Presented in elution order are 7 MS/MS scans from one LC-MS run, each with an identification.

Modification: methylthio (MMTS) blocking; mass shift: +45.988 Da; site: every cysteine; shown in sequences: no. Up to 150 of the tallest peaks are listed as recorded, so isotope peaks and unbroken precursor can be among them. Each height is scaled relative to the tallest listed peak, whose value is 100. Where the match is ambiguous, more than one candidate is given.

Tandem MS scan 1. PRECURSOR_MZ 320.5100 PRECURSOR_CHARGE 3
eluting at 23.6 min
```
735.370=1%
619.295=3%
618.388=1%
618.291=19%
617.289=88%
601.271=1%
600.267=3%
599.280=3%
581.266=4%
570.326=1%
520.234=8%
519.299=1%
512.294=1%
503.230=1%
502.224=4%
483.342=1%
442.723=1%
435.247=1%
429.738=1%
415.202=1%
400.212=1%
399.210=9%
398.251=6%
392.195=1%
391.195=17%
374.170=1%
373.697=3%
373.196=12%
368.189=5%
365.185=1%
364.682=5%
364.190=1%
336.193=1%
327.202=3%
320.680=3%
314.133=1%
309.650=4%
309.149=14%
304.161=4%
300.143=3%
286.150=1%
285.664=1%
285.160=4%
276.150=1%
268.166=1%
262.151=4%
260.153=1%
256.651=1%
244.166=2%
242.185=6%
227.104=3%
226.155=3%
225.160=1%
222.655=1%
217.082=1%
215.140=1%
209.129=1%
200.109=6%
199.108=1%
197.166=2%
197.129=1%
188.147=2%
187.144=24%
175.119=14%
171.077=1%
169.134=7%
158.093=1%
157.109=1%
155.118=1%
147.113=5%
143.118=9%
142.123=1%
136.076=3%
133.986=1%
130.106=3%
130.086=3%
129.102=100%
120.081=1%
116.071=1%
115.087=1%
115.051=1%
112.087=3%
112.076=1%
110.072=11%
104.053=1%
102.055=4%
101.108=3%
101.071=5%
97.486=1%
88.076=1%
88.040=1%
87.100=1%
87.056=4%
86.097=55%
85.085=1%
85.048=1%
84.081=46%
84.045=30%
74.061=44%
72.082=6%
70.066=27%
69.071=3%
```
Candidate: TLKPESER - 99%
Modifications: none | Calculated monoisotopic mass: 958.5084 Da | Explained intensity: 67% | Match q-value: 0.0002 | Source protein: Protein SCM4 (SCM4, P32564) | Position in protein: 147-154
Identified fragments: 70.066 = imm P | 74.061 = a1 | 84.045 = imm E-H2O | 84.081 = imm K-NH3 | 85.048 = imm E-H2O M+1 | 85.085 = imm K-NH3 M+1 | 86.097 = imm L/I | 87.100 = imm L/I M+1 | 101.108 = imm K | 102.055 = imm E | 112.087 = imm R-NH3 | 157.109 = y1-H2O | 158.093 = y1-NH3 | 175.119 = y1 | 187.144 = a2 | 188.147 = a2 M+1 | 197.129 = b2-H2O | 199.108 = internal-PE-CO | 215.140 = b2 | 217.082 = internal-ES | 226.155 = internal-KP | 227.104 = internal-PE | 242.185 = internal-LK | 286.150 = y2-H2O | 300.143 = y5-H2O 2+ | 304.161 = y2 | 309.149 = y5 2+ | 309.650 = y5 2+ M+1 | 314.133 = internal-PES | 364.190 = y6-H2O 2+ | 364.682 = y6-NH3 2+ | 365.185 = y6-NH3 2+ M+1 | 373.196 = y6 2+ | 373.697 = y6 2+ M+1 | 374.170 = y3-NH3 | 391.195 = y3 | 392.195 = y3 M+1 | 429.738 = y7 2+ | 502.224 = y4-H2O | 503.230 = y4-H2O M+1 | 520.234 = y4 | 599.280 = y5-H2O | 600.267 = y5-NH3 | 601.271 = y5-NH3 M+1 | 617.289 = y5 | 618.291 = y5 M+1 | 619.295 = y5 M+2

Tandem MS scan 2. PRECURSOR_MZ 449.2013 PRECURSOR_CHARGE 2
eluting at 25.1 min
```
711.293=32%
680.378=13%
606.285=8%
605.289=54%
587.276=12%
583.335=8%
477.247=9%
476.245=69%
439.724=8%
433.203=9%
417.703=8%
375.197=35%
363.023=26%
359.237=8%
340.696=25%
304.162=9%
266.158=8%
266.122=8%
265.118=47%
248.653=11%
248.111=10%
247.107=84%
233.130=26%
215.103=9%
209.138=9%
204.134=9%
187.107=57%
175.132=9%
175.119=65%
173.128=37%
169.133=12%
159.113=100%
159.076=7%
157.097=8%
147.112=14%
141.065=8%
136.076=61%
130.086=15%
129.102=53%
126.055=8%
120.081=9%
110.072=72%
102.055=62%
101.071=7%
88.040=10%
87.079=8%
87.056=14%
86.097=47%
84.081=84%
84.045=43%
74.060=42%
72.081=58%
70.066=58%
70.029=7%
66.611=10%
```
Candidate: SVYDNDGK - 95%
Modifications: none | Calculated monoisotopic mass: 896.3876 Da | Explained intensity: 34% | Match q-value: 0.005 | Source protein: GTPase-activating protein BEM2/IPL2 (BEM2, P39960) | Position in protein: 1004-1011
Identified fragments: 72.081 = imm V | 84.081 = imm K-NH3 | 87.056 = imm N | 88.040 = imm D | 129.102 = y1-H2O | 130.086 = y1-NH3 | 136.076 = imm Y | 147.112 = y1 | 159.113 = a2 | 187.107 = b2 | 204.134 = y2 | 433.203 = y4 | 711.293 = y6

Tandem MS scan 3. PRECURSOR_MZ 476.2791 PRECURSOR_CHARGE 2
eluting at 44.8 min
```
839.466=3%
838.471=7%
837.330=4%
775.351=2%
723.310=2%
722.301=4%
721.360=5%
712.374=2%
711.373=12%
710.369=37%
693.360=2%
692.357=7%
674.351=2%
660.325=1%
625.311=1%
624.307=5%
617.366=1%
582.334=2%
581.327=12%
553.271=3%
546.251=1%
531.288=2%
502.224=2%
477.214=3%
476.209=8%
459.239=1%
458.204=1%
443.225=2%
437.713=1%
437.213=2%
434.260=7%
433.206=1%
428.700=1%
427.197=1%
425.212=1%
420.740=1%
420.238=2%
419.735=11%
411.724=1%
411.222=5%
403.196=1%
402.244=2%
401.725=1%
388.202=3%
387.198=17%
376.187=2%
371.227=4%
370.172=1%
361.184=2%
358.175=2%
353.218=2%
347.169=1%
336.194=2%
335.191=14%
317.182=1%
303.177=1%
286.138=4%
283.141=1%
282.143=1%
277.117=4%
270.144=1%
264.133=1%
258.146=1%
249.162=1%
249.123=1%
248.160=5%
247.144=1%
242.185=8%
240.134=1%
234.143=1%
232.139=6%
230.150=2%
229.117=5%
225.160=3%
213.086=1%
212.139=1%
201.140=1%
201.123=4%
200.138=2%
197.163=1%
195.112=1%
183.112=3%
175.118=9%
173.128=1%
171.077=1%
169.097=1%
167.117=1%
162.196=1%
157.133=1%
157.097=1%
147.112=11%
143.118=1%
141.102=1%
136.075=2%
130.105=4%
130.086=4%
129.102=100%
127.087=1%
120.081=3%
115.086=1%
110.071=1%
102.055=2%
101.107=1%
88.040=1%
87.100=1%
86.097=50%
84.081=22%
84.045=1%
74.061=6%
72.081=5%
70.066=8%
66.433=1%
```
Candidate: LKEFVSTK - 99%
Modifications: none | Calculated monoisotopic mass: 950.5437 Da | Explained intensity: 71% | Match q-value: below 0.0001 | Source protein: Acetolactate synthase catalytic subunit, mitochondrial (ILV2, P07342) | Position in protein: 629-636
Identified fragments: 72.081 = imm V | 74.061 = imm T | 84.045 = imm E-H2O | 84.081 = imm K-NH3 | 86.097 = imm L/I | 87.100 = imm L/I M+1 | 101.107 = imm K | 102.055 = imm E | 120.081 = imm F | 129.102 = y1-H2O | 130.086 = y1-NH3 | 130.105 = y1-H2O M+1 | 147.112 = y1 | 225.160 = b2-NH3 | 230.150 = y2-H2O | 240.134 = internal-KE-H2O | 242.185 = b2 | 247.144 = internal-FV | 248.160 = y2 | 249.123 = internal-EF-CO | 249.162 = y2 M+1 | 258.146 = internal-KE | 277.117 = internal-EF | 317.182 = y3-H2O | 335.191 = y3 | 336.194 = y3 M+1 | 353.218 = b3-H2O | 358.175 = internal-EFV-H2O | 371.227 = b3 | 376.187 = internal-EFV | 411.222 = y7-NH3 2+ | 411.724 = y7-NH3 2+ M+1 | 419.735 = y7 2+ | 420.238 = y7 2+ M+1 | 420.740 = y7 2+ M+2 | 434.260 = y4 | 581.327 = y5 | 582.334 = y5 M+1 | 617.366 = b5 | 692.357 = y6-H2O | 693.360 = y6-H2O M+1 | 710.369 = y6 | 711.373 = y6 M+1 | 712.374 = y6 M+2 | 838.471 = y7
Probably co-isolated: LDGYDPDR, charge 2, m/z 475.71; its peaks: 175.118 = y1 | 229.117 = b2 | 286.138 = b3 | 387.198 = y3 | 502.224 = y4 | 837.330 = y7

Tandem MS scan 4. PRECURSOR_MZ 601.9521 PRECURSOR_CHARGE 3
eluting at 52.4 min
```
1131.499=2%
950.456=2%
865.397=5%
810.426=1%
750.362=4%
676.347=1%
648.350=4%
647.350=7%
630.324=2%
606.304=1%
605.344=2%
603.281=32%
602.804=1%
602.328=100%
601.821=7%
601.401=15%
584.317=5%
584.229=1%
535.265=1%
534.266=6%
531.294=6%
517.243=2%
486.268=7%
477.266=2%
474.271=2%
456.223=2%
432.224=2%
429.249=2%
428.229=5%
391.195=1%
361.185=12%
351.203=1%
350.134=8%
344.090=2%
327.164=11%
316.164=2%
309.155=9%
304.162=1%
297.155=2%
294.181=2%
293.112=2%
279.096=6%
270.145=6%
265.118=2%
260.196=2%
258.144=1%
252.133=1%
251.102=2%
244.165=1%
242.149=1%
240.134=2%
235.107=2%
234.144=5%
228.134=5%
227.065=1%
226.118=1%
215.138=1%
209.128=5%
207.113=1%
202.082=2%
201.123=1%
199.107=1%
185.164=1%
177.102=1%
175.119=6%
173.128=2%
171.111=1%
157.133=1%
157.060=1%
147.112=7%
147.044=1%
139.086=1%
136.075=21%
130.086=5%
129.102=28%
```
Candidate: KQNYIYEDGSEGSVSK - 99%
Modifications: none | Calculated monoisotopic mass: 1802.8323 Da | Explained intensity: 24% | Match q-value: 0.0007 | Source protein: Calcium-channel protein CCH1 (CCH1, P50077) | Position in protein: 617-632
Identified fragments: 129.102 = y1-H2O | 130.086 = y1-NH3 | 136.075 = imm Y | 147.112 = y1 | 177.102 = b3-H2O 2+ | 234.144 = y2 | 240.134 = b2-NH3 | 391.195 = internal-NYI | 477.266 = y5 | 517.243 = b4-NH3 | 534.266 = b4 | 535.265 = b4 M+1 | 606.304 = y6 | 630.324 = b5-NH3 | 647.350 = b5 | 648.350 = b5 M+1 | 750.362 = y8

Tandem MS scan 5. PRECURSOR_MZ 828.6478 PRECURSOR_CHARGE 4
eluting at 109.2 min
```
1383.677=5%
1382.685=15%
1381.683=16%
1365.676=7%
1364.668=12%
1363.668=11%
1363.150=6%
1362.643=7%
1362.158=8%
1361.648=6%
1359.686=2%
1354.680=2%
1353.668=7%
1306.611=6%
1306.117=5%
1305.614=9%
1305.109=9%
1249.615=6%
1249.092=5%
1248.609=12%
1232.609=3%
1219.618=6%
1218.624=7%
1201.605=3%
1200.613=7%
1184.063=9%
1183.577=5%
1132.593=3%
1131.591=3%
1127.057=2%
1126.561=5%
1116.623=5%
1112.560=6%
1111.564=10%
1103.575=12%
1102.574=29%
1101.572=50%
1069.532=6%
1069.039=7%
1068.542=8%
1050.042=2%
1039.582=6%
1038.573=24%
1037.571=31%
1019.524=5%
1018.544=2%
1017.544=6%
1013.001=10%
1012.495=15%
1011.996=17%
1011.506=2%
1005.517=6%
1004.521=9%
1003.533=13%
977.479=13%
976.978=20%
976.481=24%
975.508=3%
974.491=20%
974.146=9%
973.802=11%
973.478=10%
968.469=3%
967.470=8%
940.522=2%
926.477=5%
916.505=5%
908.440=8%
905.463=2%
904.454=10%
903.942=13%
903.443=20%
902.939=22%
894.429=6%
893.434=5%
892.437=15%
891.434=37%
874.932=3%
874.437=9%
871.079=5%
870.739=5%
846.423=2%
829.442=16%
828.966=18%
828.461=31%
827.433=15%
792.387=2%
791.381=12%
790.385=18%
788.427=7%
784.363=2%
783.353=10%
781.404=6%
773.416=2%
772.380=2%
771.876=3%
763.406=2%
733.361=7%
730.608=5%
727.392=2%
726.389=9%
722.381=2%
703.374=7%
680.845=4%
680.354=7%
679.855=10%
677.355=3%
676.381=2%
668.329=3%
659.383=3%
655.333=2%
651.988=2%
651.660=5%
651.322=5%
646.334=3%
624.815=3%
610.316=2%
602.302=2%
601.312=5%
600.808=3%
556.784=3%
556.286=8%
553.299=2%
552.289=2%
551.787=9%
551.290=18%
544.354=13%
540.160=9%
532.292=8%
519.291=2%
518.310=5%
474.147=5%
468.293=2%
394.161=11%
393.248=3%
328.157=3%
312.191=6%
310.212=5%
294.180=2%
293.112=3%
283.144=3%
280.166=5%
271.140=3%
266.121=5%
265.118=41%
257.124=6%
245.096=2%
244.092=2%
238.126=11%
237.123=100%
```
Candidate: TYEPVLNEDDLAFGGEANKHHWEDLQKR - 99%
Modifications: none | Calculated monoisotopic mass: 3310.5643 Da | Explained intensity: 43% | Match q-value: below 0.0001 | Source protein: 26S proteasome regulatory subunit RPN5 (RPN5, Q12250) | Position in protein: 317-344
Identified fragments: 237.123 = a2 | 238.126 = a2 M+1 | 244.092 = internal-NE | 265.118 = b2 | 266.121 = b2 M+1 | 293.112 = internal-YE | 310.212 = internal-PVL | 394.161 = b3 | 474.147 = internal-NEDD | 544.354 = y4 | 553.299 = internal-PVLNE | 556.286 = y8 2+ | 556.784 = y8 2+ M+1 | 602.302 = y15 3+ | 624.815 = y9 2+ | 651.322 = y16 3+ | 651.660 = y16 3+ M+1 | 651.988 = y16 3+ M+2 | 659.383 = y5 | 668.329 = internal-PVLNED | 679.855 = y10-H2O 2+ | 680.354 = y10-H2O 2+ M+1 | 703.374 = b6 | 781.404 = y12 2+ | 788.427 = y6 | 874.437 = y14 2+ | 874.932 = y14 2+ M+1 | 894.429 = y15-NH3 2+ | 902.939 = y15 2+ | 903.443 = y15 2+ M+1 | 903.942 = y15 2+ M+2 | 967.470 = y16-H2O 2+ | 973.478 = y25 3+ | 976.481 = y16 2+ | 976.978 = y16 2+ M+1 | 977.479 = y16 2+ M+2 | 1011.996 = y17 2+ | 1012.495 = y17 2+ M+1 | 1013.001 = y17 2+ M+2 | 1068.542 = y18 2+ | 1069.039 = y18 2+ M+1 | 1069.532 = y18 2+ M+2 | 1111.564 = y8 | 1112.560 = y8 M+1 | 1183.577 = y20 2+ | 1248.609 = y9 | 1249.615 = y9 M+1 | 1305.109 = y22 2+ | 1305.614 = y22 2+ M+1 | 1306.117 = y22 2+ M+2 | 1306.611 = y22 2+ M+3 | 1359.686 = y10-NH3 | 1361.648 = y23 2+ | 1362.158 = y23 2+ M+1

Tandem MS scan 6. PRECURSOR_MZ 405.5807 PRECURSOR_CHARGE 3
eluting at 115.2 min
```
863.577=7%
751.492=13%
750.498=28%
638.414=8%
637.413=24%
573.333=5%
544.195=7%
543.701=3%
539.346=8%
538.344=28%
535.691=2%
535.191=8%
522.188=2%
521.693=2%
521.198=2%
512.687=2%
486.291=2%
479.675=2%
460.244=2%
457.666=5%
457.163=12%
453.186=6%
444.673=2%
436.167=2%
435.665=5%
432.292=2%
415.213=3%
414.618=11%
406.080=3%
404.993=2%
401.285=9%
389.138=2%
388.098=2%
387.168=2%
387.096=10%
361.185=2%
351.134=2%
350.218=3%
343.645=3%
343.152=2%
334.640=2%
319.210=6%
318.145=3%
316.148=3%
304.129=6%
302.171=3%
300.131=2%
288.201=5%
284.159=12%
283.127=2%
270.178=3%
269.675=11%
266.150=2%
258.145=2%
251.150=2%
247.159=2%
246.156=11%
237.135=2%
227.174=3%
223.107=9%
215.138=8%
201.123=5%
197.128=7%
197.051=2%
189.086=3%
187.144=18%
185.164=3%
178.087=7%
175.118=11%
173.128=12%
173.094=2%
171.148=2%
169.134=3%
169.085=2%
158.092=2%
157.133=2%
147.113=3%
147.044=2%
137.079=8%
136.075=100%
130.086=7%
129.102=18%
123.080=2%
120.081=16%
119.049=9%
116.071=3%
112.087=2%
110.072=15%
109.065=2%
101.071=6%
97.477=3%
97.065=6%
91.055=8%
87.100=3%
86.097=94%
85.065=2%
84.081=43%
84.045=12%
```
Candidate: YSTILVHILR - 99%
Modifications: none | Calculated monoisotopic mass: 1213.7183 Da | Explained intensity: 56% | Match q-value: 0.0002 | Source protein: DNA repair protein RAD5 (RAD5, P32849) | Position in protein: 828-837
Identified fragments: 86.097 = imm L/I | 87.100 = imm L/I M+1 | 110.072 = imm H | 112.087 = imm R-NH3 | 136.075 = imm Y | 137.079 = imm Y M+1 | 158.092 = y1-NH3 | 175.118 = y1 | 187.144 = internal-TI-CO | 189.086 = internal-ST | 197.128 = internal-TI-H2O | 215.138 = internal-TI | 223.107 = a2 | 227.174 = internal-IL | 237.135 = internal-VH | 251.150 = internal-HI | 269.675 = y4 2+ | 270.178 = y4 2+ M+1 | 284.159 = internal-STI-H2O | 288.201 = y2 | 302.171 = internal-STI | 319.210 = y5 2+ | 350.218 = internal-LVH | 401.285 = y3 | 432.292 = y7 2+ | 538.344 = y4 | 539.346 = y4 M+1 | 637.413 = y5 | 638.414 = y5 M+1 | 750.498 = y6 | 863.577 = y7

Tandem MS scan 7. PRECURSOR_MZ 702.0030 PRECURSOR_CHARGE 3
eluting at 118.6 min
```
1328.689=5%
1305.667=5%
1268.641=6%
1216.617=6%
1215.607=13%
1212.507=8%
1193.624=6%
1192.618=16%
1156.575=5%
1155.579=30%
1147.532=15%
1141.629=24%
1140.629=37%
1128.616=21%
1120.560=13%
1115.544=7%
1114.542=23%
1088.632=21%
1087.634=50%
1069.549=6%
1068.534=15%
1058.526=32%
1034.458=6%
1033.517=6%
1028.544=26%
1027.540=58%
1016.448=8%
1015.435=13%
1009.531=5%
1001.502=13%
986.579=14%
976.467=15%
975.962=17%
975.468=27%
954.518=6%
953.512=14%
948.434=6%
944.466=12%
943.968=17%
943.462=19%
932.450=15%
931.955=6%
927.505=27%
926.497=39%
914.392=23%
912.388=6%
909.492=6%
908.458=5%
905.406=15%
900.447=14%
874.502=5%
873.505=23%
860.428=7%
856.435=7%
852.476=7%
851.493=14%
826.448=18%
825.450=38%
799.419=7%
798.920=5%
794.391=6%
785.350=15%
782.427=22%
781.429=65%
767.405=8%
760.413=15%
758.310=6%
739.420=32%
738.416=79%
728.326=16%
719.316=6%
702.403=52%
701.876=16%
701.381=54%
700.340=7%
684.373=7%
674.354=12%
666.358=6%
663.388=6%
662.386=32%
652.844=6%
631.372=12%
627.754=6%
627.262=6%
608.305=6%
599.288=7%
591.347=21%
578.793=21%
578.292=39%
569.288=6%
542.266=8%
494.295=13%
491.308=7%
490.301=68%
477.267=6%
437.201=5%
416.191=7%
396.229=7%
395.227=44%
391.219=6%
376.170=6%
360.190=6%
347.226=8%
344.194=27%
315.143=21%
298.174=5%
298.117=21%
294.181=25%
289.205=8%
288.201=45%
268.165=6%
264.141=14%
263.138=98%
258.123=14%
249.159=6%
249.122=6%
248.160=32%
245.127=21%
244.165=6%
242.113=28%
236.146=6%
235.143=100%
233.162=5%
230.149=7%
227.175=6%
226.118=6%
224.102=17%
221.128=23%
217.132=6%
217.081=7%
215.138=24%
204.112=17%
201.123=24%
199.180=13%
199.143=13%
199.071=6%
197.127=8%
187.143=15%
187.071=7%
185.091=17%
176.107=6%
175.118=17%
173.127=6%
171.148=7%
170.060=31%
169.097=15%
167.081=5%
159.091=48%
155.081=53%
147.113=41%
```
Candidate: GPSSDSMHLGHM[+15.9949]IPFVFTK - 95%
Modifications: oxidation on M12 | Calculated monoisotopic mass: 2102.9918 Da | Explained intensity: 20% | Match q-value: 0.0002 | Source protein: Tryptophan--tRNA ligase, cytoplasmic (WRS1, Q12109) | Position in protein: 110-128
Identified fragments: 147.113 = y1 | 155.081 = b2 | 224.102 = b3-H2O | 230.149 = y2-H2O | 242.113 = b3 | 248.160 = y2 | 395.227 = y3 | 396.229 = y3 M+1 | 477.267 = y4-NH3 | 494.295 = y4 | 738.416 = y6 | 739.420 = y6 M+1 | 851.493 = y7 | 912.388 = b9 | 931.955 = y16 2+ | 943.462 = y17-CH4SO 2+ | 943.968 = y17-CH4SO 2+ M+1 | 944.466 = y17-CH4SO 2+ M+2 | 975.468 = y17 2+ | 975.962 = y17 2+ M+1 | 976.467 = y17 2+ M+2 | 1128.616 = y10-CH4SO | 1192.618 = y10 | 1193.624 = y10 M+1

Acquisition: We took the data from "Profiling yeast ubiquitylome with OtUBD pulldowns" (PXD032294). Sample origin: Saccharomyces cerevisiae. Yeast grown in YPD to mid-log phase and lysed by cryogrinding with NEM. Lysate was native or urea-denatured, then pulled down with OtUBD or control resin and eluted with glycine pH 2.5. Proteins were MMTS-alkylated, trypsin-digested and analysed by LC-MS/MS on a Q Exactive. Sample conditions: material: whole cell lysate, affinity pulldown eluate; medium: YPD; time: mid-exponential phase. Cleaved with trypsin. The instrument in this experiment was Q Exactive.